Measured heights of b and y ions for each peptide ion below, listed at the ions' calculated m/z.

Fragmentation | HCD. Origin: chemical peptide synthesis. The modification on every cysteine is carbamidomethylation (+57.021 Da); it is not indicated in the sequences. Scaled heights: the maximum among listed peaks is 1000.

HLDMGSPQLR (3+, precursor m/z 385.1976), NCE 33
175.119 (1000)(y1)  251.150 (156)(b2)  257.161 (148)(y4^2)
288.203 (143)(y2)  366.177 (218)(b3)  416.262 (199)(y3)
497.218 (38)(b4)  513.314 (410)(y4)  554.239 (97)(b5)
600.346 (20)(y5)  657.368 (54)(y6)

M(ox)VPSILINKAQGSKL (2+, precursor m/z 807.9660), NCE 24
247.111 (139)(b2)  260.197 (24)(y2)  344.164 (14)(b3)
347.229 (8)(y3)  404.250 (31)(y4)  431.196 (11)(b4)
532.309 (16)(y5)  536.330 (2)(y10^2)  544.280 (20)(b5)
592.872 (8)(y11^2)  603.346 (22)(y6)  636.388 (5)(y12^2)
657.364 (31)(b6)  684.914 (1000)(y13^2)  731.441 (16)(y7)
734.448 (8)(y14^2)  742.419 (31)(b14^2)  770.448 (20)(b7)
845.484 (55)(y8)  884.491 (3)(b8)  958.568 (60)(y9)
1012.586 (3)(b9)  1071.652 (80)(y10)  1083.623 (8)(b10)
1184.736 (16)(y11)  1211.682 (16)(b11)  1271.768 (18)(y12)
1355.735 (7)(b13)  1368.821 (270)(y13)

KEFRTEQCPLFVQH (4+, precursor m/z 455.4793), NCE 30
156.077 (830)(y1)  258.145 (17)(b2)  265.640 (59)(y4^2)
284.135 (106)(y2)  307.159 (20)(b7^3)  370.708 (26)(y6^2)
383.204 (160)(y3)  396.206 (34)(b6^2)  405.213 (27)(b3)
450.723 (15)(y7^2)  460.235 (329)(b7^2)  530.272 (477)(y4)
540.251 (1000)(b8^2)  588.777 (196)(b9^2)  645.319 (60)(b10^2)
919.463 (28)(b7)

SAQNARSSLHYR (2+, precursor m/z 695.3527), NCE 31
159.076 (96)(b2)  175.119 (1000)(y1)  287.135 (64)(b3)
338.182 (218)(y2)  401.178 (95)(b4)  472.215 (100)(b5)
475.241 (169)(y3)  495.267 (129)(y8^2)  526.765 (439)(b10^2)
552.289 (66)(y9^2)  588.325 (102)(y4)  608.297 (245)(b11^2)
616.318 (117)(y10^2)  628.316 (70)(b6)  675.357 (149)(y5)
762.389 (390)(y6)  802.380 (72)(b8)  915.464 (309)(b9)
1052.523 (312)(b10)  1215.587 (443)(b11)

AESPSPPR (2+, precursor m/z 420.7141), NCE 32
175.119 (104)(y1)  201.087 (715)(b2)  228.632 (42)(y4^2)
272.172 (104)(y2)  277.158 (741)(y5^2)  288.119 (114)(b3)
320.674 (146)(y6^2)  369.224 (704)(y3)  456.257 (643)(y4)
553.309 (1000)(y5)  640.341 (872)(y6)  769.384 (16)(y7)

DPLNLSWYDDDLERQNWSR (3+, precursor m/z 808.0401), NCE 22
175.119 (7)(y1)  213.087 (99)(b2)  326.171 (142)(b3)
423.720 (12)(y6^2)  440.214 (227)(b4)  544.783 (46)(y8^2)
553.298 (275)(b5)  602.297 (42)(y9^2)  640.330 (75)(b6)
659.810 (61)(y10^2)  717.324 (63)(y11^2)  798.856 (313)(y12^2)
826.409 (18)(b7)  846.433 (5)(y6)  891.895 (384)(y13^2)
935.411 (1000)(y14^2)  989.473 (8)(b8)  991.953 (468)(y15^2)
1048.975 (608)(y16^2)  1104.500 (5)(b9)  1105.517 (149)(y17^2)
1203.587 (5)(y9)

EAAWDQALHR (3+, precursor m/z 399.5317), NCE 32
156.593 (41)(y2^2)  175.119 (1000)(y1)  201.087 (438)(b2)
213.135 (34)(y3^2)  312.178 (415)(y2)  312.682 (58)(y5^2)
370.196 (166)(y6^2)  425.262 (361)(y3)  463.236 (130)(y7^2)
496.299 (737)(y4)  498.754 (28)(y8^2)  624.358 (335)(y5)
739.385 (583)(y6)  925.464 (40)(y7)

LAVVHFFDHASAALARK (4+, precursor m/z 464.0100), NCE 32
147.113 (46)(y1)  185.128 (477)(b2)  187.629 (5)(y3^2)
244.171 (51)(y4^2)  260.666 (18)(b5^2)  279.690 (52)(y5^2)
284.197 (88)(b3)  303.214 (45)(y2)  308.851 (16)(y9^3)
315.208 (62)(y6^2)  347.193 (4)(y10^3)  356.187 (16)(b9^3)
358.724 (73)(y7^2)  374.251 (331)(y3)  379.866 (5)(b10^3)
383.265 (12)(b4)  394.243 (96)(y8^2)  408.877 (8)(b11^3)
445.239 (35)(y12^3)  456.235 (20)(b13^3)  462.772 (240)(y9^2)
487.335 (354)(y4)  490.925 (734)(y13^3)  520.286 (135)(y10^2)
523.948 (257)(y14^3)  533.777 (63)(b9^2)  556.970 (153)(y15^3)
558.372 (458)(y5)  569.296 (58)(b10^2)  569.642 (6)(b16^3)
580.650 (377)(y16^3)  593.820 (208)(y11^2)  612.812 (50)(b11^2)
629.409 (429)(y6)  648.330 (34)(b12^2)  667.354 (643)(y12^2)
683.849 (18)(b13^2)  716.441 (1000)(y7)  735.884 (419)(y13^2)
785.418 (164)(y14^2)  787.478 (412)(y8)  924.537 (76)(y9)
929.488 (45)(b8)  1039.564 (44)(y10)  1186.633 (70)(y11)
1333.701 (28)(y12)

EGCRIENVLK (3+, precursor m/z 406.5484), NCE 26
147.113 (546)(y1)  187.071 (12)(b2)  237.158 (13)(y4^2)
260.197 (784)(y2)  359.265 (262)(y3)  436.272 (562)(y7^2)
473.308 (1000)(y4)  503.203 (15)(b4)  516.287 (281)(y8^2)
544.798 (404)(y9^2)  602.351 (584)(y5)  715.435 (201)(y6)
859.373 (24)(b7)

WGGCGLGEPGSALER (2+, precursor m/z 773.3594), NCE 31
175.119 (79)(y1)  244.108 (47)(b2)  301.130 (62)(b3)
304.162 (24)(y2)  365.198 (11)(y7^2)  417.246 (25)(y3)
461.160 (33)(b4)  488.283 (34)(y4)  518.182 (25)(b5)
575.315 (21)(y5)  623.298 (5)(y12^2)  631.266 (68)(b6)
632.336 (33)(y6)  651.809 (3)(y13^2)  688.287 (14)(b7)
729.389 (1000)(y7)  817.330 (39)(b8)  858.432 (98)(y8)
915.453 (609)(y9)  1028.537 (101)(y10)  1085.559 (233)(y11)
1245.589 (41)(y12)  1302.611 (56)(y13)  1359.632 (125)(y14)

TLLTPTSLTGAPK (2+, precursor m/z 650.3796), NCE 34
147.113 (455)(y1)  215.139 (1000)(b2)  244.166 (322)(y2)
315.203 (68)(y3)  328.223 (197)(b3)  372.224 (113)(y4)
429.271 (65)(b4)  436.248 (269)(y9^2)  473.272 (145)(y5)
673.388 (80)(y7)  774.436 (128)(y8)  871.488 (750)(y9)
928.535 (70)(b9)  972.536 (251)(y10)  1085.620 (179)(y11)

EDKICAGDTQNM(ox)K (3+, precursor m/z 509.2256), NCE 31
147.113 (213)(y1)  245.077 (29)(b2)  268.628 (62)(y4^2)
294.148 (253)(y2)  319.152 (395)(y5^2)  323.647 (25)(b5^2)
373.172 (72)(b3)  376.666 (72)(y6^2)  405.177 (52)(y7^2)
408.191 (957)(y3)  440.695 (42)(y8^2)  495.713 (15)(b9^2)
520.710 (68)(y9^2)  536.250 (633)(y4)  559.743 (12)(b10^2)
637.297 (1000)(y5)  641.300 (164)(y11^2)  646.286 (119)(b5)
698.813 (118)(y12^2)  717.324 (78)(b6)  752.324 (575)(y6)
774.345 (78)(b7)  809.346 (728)(y7)  880.383 (195)(y8)
889.372 (113)(b8)  1040.414 (43)(y9)  1153.498 (18)(y10)

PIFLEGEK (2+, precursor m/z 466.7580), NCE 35
147.113 (228)(y1)  211.144 (417)(b2)  276.155 (45)(y2)
333.177 (367)(y3)  358.213 (102)(b3)  462.219 (266)(y4)
471.297 (14)(b4)  575.304 (240)(y5)  722.372 (1000)(y6)
835.456 (343)(y7)